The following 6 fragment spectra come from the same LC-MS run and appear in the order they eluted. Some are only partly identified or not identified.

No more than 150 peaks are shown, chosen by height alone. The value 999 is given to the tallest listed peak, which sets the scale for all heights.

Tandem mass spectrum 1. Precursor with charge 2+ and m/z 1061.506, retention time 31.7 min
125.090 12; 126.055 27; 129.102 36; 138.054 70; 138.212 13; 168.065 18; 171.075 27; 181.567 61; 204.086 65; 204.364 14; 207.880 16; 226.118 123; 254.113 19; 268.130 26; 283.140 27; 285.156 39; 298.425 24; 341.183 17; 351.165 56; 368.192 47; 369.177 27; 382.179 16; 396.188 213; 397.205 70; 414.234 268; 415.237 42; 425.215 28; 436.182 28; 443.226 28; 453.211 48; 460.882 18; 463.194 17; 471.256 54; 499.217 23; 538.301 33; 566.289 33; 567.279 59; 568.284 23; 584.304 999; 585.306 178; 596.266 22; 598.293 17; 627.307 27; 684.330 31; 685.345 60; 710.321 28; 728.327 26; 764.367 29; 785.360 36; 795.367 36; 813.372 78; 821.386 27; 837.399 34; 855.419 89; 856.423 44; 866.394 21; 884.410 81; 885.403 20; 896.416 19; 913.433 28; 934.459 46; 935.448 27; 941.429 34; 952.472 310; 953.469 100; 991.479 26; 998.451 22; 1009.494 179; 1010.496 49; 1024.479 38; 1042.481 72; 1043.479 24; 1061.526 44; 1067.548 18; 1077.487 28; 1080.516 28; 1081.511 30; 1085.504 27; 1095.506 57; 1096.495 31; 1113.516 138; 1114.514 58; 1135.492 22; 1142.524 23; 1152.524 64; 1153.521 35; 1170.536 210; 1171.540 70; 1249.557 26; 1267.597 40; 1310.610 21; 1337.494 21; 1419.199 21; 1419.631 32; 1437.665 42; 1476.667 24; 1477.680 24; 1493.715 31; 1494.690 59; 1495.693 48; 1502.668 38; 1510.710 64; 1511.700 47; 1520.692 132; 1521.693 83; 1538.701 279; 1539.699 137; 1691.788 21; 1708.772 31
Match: AGEKGPSGEAGTAGPP(+15.99)GTP(+15.99)GPQGL (confidence 75%)
Precursor neutral mass: 2120.997 Da
Explained peaks: 584.304: y6, 952.472: y10, 1538.701: b18, 414.234: y4, 396.188: int. P(+15.99)GPQ, 1170.536: b14, 1009.494: y11, 585.306: y6 iso1, 1113.516: b13, 1539.699: b18 iso1, 1520.692: b18-H2O, 226.118: int. PQ, 953.469: y10 iso1, 855.419: y9, 1521.693: b18-H2O iso1, 884.410: b10, 813.372: b9, 1042.481: b12, 397.205: y4-NH3, 1171.540: b14 iso1, 1152.524: b14-H2O, 1510.710: a18, 685.345: y7, 567.279: y6-NH3, 1114.514: b13 iso1, 1095.506: b13-H2O, 471.256: y5, 1010.496: y11 iso1, 453.211: int. P(+15.99)GPQG, 368.192: b4-H2O, 934.459: y10-H2O, 856.423: y9 iso1, 415.237: y4 iso1, 1437.665: b17, 1267.597: b15, 795.367: b9-H2O, 1153.521: b14-H2O iso1, 941.429: b11, 1096.495: b13-NH3, 1708.772: b20, 684.330: b8, 443.226: b5, 913.433: a11, 710.321: b17-H2O^2, 425.215: b5-H2O, 171.075: int. P(+15.99)G, 283.140: int. GPQ, 369.177: b4-NH3, 935.448: y10-NH3, 627.307: b7, 268.130: int. GPP(+15.99), 991.479: y11-H2O, 1043.479: b12 iso1, 499.217: int. PSGEAG, 568.284: y6-NH3 iso1, 866.394: b10-H2O

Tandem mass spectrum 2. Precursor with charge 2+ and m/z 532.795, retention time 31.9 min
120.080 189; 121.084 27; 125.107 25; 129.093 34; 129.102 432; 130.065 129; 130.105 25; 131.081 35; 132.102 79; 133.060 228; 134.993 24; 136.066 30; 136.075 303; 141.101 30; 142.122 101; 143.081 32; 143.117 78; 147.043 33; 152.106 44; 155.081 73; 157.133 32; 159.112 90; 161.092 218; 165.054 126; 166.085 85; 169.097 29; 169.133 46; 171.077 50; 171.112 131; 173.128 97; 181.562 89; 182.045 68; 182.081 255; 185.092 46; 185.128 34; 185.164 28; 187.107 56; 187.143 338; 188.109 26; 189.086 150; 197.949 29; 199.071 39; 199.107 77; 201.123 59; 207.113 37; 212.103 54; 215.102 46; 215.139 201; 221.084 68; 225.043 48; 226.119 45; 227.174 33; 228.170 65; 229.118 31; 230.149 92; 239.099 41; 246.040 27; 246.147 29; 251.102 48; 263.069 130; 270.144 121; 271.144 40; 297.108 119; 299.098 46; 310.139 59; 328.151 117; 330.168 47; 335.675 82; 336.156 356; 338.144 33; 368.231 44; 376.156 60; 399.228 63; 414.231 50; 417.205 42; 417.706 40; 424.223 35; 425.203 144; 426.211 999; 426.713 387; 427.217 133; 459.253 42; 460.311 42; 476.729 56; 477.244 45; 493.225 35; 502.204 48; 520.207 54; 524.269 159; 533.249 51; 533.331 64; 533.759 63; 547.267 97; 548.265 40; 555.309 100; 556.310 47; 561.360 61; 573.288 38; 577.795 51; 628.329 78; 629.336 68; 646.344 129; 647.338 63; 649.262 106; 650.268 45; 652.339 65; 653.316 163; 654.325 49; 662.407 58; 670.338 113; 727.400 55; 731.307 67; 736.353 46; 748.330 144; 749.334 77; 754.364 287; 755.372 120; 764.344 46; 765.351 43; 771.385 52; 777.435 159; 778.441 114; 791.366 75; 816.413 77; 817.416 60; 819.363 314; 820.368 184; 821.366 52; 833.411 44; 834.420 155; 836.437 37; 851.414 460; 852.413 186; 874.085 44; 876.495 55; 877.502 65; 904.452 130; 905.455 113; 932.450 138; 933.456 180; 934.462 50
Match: TSVDTTKTVL (confidence 90%)
Modifications: none
Matched intensity: 10%
Backbone bonds with an ion: 7 of 9
Precursor neutral mass: 1063.575 Da
Peptide ends: one end was not made by the enzyme
Explained peaks: 161.092: a2, 777.435: y7, 834.420: b8, 189.086: b2, 270.144: b3-H2O, 778.441: y7 iso1, 132.102: y1, 816.413: b8-H2O, 561.360: y5, 817.416: b8-H2O iso1, 662.407: y6, 876.495: y8, 171.077: b2-H2O, 460.311: y4

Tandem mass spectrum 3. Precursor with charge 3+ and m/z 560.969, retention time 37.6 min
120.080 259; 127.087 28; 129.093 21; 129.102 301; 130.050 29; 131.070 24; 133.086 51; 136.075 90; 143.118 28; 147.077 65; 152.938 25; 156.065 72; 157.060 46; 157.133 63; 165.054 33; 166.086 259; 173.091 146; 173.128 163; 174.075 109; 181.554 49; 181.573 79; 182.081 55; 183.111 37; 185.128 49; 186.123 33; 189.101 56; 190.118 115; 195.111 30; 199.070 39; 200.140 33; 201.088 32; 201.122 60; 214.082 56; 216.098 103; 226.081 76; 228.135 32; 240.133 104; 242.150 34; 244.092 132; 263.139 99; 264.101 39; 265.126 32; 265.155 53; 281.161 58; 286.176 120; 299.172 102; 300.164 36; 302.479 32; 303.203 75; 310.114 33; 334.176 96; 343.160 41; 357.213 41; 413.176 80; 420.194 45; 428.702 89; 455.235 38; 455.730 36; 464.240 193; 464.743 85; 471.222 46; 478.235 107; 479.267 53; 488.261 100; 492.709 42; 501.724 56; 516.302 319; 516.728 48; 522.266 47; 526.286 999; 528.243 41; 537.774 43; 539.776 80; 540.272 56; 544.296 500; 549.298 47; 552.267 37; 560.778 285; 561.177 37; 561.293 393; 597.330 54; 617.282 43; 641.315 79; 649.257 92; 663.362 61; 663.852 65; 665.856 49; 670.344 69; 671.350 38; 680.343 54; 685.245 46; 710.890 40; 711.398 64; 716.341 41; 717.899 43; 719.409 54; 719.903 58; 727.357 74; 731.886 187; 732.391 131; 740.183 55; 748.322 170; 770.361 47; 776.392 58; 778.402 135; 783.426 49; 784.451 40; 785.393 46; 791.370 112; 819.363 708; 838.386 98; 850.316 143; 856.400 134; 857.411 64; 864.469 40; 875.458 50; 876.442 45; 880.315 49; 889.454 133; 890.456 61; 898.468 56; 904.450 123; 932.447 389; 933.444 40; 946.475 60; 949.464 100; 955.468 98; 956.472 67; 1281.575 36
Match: NEQVKAIKELGDHVT (confidence 90%)
Modifications: none
Matched intensity: 12%
Backbone bonds with an ion: 10 of 14
Precursor neutral mass: 1679.885 Da
Peptide ends: one end was not made by the enzyme
Explained peaks: 731.886: b13^2, 244.092: b2, 732.391: b13^2 iso1, 216.098: a2, 641.315: y6, 226.081: b2-H2O, 670.344: b6, 711.398: y13-NH3^2 iso1, 663.362: b12^2, 201.122: y2-H2O, 898.468: y8, 719.409: y13^2, 597.330: b11-NH3^2, 783.426: b7, 770.361: y7, 471.222: b4, 528.243: y5, 710.890: y13-NH3^2, 671.350: b6 iso1, 300.164: b5^2

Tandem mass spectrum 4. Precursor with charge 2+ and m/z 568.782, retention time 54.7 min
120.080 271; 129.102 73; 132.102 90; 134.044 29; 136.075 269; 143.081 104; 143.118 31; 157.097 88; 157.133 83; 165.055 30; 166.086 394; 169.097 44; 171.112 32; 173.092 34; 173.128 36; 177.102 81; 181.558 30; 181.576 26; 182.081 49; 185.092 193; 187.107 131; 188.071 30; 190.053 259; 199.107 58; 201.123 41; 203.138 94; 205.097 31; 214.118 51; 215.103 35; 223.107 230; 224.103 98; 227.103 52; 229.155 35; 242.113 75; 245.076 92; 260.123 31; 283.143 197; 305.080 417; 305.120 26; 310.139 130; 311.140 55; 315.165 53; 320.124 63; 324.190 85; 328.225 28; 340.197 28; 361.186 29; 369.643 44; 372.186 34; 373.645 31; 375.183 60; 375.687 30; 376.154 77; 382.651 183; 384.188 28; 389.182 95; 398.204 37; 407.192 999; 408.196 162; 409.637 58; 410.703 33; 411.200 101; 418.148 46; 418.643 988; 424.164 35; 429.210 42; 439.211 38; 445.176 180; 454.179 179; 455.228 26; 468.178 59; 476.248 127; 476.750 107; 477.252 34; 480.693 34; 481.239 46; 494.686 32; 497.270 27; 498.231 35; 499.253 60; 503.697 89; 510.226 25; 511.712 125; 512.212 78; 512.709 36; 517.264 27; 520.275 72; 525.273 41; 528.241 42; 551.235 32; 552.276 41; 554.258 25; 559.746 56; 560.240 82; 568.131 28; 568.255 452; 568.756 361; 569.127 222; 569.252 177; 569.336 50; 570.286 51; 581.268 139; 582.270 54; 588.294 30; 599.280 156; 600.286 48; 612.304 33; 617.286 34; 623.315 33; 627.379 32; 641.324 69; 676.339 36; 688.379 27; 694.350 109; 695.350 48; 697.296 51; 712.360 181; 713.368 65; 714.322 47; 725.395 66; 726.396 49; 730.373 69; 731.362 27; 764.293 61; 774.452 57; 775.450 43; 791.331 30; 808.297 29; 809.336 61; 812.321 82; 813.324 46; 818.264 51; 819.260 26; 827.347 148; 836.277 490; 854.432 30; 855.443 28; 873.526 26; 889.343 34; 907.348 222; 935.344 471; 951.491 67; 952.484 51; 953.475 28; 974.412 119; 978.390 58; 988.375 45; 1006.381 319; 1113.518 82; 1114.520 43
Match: AAATGGSTLPSGF (confidence 99%)
Modifications: none
Matched intensity: 24%
Backbone bonds with an ion: 10 of 12
Precursor neutral mass: 1135.549 Da
Peptide ends: one end was not made by the enzyme
Explained peaks: 407.192: y4, 166.086: y1, 120.080: immonium F, 223.107: y2, 712.360: b9-H2O, 408.196: y4 iso1, 599.280: b8-H2O, 310.139: y3, 143.081: b2, 411.200: b6-H2O, 224.103: int. PSG-H2O, 389.182: y4-H2O, 242.113: int. PSG, 520.275: y5, 730.373: b9, 713.368: b9-H2O iso1, 311.140: y3 iso1, 315.165: b4, 214.118: b3, 600.286: b8-H2O iso1, 429.210: b6, 498.231: b7-H2O, 617.286: b8, 372.186: b5, 205.097: y2-H2O, 953.475: b12-H2O

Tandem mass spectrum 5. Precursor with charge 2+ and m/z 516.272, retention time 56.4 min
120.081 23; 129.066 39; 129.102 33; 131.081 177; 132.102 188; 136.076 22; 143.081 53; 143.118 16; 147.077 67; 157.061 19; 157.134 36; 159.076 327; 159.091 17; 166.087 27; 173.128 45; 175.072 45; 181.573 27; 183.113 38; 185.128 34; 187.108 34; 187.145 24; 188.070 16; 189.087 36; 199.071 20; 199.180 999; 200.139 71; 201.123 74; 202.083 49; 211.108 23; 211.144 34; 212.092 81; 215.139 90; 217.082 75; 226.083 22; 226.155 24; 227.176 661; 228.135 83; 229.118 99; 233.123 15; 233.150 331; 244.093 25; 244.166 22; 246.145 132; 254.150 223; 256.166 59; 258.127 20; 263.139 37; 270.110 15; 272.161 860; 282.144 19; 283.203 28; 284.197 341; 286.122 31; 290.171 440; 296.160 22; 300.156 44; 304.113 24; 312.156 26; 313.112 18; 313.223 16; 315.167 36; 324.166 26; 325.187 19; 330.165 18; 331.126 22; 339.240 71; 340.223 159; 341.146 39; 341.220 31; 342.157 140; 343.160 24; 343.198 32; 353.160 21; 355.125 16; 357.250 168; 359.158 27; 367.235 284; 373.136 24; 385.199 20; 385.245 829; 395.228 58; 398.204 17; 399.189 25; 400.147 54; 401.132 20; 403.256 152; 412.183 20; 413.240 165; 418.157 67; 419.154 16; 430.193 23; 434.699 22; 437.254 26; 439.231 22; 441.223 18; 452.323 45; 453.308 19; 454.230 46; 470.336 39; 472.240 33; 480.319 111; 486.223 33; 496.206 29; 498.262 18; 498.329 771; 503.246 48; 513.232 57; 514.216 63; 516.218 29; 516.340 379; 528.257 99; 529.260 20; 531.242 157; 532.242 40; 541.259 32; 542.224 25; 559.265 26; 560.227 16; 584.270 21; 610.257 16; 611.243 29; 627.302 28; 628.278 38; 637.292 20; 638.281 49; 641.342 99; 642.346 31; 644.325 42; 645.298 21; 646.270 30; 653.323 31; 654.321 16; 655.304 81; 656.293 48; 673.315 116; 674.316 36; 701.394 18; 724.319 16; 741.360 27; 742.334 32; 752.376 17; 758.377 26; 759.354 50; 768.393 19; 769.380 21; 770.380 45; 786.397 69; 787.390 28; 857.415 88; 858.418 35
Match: AAISESNINL (confidence 90%)
Modifications: none
Matched intensity: 10%
Backbone bonds with an ion: 7 of 9
Precursor neutral mass: 1030.529 Da
Peptide ends: one end was not made by the enzyme
Explained peaks: 132.102: y1, 246.145: y2, 673.315: b7, 229.118: y2-NH3, 228.135: y2-H2O, 655.304: b7-H2O, 786.397: b8, 256.166: b3, 143.081: b2, 759.354: y7-NH3, 656.293: b7-NH3, 454.230: b5-H2O, 674.316: b7 iso1, 472.240: b5, 343.198: b4, 541.259: b6-H2O, 341.220: y3-H2O, 325.187: b4-H2O, 768.393: b8-H2O

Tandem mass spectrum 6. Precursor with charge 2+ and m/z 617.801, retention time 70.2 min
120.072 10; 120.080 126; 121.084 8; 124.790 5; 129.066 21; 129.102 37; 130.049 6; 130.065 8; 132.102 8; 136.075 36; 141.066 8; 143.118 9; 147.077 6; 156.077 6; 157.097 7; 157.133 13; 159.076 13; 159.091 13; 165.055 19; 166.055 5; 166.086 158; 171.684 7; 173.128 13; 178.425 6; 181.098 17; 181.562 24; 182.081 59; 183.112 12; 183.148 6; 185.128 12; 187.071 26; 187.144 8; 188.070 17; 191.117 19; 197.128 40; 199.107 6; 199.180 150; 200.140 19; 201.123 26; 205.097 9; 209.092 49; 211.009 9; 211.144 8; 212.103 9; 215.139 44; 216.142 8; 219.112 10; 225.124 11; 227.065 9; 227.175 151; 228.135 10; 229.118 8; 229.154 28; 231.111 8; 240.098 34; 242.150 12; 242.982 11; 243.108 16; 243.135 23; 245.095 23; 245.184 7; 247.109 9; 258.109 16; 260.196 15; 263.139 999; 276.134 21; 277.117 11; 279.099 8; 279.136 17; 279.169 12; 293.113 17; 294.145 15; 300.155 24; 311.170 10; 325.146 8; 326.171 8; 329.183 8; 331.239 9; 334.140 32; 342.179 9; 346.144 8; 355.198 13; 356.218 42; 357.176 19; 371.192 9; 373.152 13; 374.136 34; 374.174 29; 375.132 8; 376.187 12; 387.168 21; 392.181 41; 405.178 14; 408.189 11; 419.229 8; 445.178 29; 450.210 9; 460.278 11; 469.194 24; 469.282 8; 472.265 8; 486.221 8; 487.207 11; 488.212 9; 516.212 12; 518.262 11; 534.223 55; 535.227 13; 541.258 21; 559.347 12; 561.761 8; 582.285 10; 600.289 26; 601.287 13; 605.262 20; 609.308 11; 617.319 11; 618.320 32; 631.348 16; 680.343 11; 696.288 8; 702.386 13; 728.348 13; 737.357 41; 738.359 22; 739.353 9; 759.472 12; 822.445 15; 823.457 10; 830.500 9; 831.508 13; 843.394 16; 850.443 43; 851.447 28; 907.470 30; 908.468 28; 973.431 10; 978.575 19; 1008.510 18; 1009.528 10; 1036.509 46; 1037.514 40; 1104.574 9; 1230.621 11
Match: EIEDLQVNQF (confidence 90%)
Modifications: none
Matched intensity: 13%
Backbone bonds with an ion: 7 of 9
Precursor neutral mass: 1233.587 Da
Explained peaks: 166.086: y1, 120.080: immonium F, 215.139: a2, 600.289: b5, 469.194: b4-H2O, 243.135: b2, 276.134: y2-H2O, 294.145: y2, 601.287: b5 iso1, 728.348: b6, 408.189: y3, 277.117: y2-NH3, 225.124: b2-H2O, 487.207: b4, 121.084: immonium F iso1, 216.142: a2 iso1

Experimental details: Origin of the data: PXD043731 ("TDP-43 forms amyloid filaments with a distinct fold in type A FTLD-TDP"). Organism(s): Homo sapiens. Digestion enzyme: chymotrypsin. Precursors were fragmented using HCD; instrument: Orbitrap Eclipse.